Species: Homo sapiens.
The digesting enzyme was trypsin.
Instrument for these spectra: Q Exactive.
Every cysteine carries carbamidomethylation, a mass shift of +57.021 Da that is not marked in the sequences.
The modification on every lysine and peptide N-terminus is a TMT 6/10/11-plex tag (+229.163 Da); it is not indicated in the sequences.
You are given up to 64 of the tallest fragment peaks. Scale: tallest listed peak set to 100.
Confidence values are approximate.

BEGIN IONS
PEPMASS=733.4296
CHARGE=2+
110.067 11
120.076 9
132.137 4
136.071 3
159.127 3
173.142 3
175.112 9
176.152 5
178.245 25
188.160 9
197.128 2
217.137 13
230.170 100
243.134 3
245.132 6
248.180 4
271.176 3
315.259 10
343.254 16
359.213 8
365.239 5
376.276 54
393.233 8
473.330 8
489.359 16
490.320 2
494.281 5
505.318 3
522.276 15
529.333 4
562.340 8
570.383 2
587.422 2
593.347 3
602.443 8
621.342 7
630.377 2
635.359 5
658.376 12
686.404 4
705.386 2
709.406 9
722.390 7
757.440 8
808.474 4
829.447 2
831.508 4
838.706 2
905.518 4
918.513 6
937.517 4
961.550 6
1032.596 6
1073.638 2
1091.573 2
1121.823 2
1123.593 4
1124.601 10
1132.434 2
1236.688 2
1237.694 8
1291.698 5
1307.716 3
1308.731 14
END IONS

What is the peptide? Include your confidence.
  LWEVFGEK: 0.99

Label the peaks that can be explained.
- 230.170: whole tag
- 315.259: a1
- 343.254: b1
- 376.276: y1
- 505.318: y2
- 529.333: b2
- 562.340: y3
- 630.377: a3
- 658.376: b3
- 709.406: y4
- 757.440: b4
- 808.474: y5
- 937.517: y6
- 1123.593: y7